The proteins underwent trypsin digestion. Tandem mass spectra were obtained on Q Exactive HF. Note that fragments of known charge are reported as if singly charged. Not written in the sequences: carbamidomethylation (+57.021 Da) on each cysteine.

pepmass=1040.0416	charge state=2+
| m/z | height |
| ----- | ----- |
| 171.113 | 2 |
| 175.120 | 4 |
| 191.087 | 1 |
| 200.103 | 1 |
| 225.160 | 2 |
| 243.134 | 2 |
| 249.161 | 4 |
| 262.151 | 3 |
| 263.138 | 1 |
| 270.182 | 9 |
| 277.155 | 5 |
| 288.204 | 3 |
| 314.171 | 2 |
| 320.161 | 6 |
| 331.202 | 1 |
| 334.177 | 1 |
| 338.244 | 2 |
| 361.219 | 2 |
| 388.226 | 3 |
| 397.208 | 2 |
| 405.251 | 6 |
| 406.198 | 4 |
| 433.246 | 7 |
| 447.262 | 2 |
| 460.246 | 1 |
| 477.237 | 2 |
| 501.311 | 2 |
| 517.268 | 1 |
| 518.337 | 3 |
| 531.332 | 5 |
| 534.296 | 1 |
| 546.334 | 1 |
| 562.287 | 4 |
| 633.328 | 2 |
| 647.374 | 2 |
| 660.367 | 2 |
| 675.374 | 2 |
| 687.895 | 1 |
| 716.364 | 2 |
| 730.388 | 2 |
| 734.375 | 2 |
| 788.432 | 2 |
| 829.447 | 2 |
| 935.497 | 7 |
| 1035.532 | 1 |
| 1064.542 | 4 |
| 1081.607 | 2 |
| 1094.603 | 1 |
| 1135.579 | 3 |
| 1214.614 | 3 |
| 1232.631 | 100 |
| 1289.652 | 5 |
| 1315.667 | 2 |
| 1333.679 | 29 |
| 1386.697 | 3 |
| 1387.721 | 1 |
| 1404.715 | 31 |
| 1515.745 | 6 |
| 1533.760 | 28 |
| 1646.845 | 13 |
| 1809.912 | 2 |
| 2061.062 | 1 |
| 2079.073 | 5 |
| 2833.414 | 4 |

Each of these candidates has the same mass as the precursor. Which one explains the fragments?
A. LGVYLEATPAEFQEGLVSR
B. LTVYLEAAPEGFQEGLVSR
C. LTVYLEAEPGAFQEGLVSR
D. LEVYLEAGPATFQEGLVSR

The answer is LGVYLEATPAEFQEGLVSR, option A.

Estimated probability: 0.99
Ions assigned:
175.120 → y1
262.151 → y2
361.219 → y3
531.332 → y5
660.367 → y6
788.432 → y7
935.497 → y8
1064.542 → y9
1135.579 → y10
1232.631 → y11
1333.679 → y12
1404.715 → y13
1533.760 → y14
1646.845 → y15
1809.912 → y16
171.113 → b2
270.182 → b3
433.246 → b4
546.334 → b5
675.374 → b6
1214.614 → y11-H2O
1315.667 → y12-H2O
1386.697 → y13-H2O
1515.745 → y14-H2O
829.447 → b8-H2O
405.251 → a4
518.337 → a5
647.374 → a6
2079.073 → parent
243.134 → int LE
249.161 → int YL-CO
263.138 → int VY
277.155 → int YL
314.171 → int LEA
320.161 → int GVY
406.198 → int YLE
477.237 → int YLEA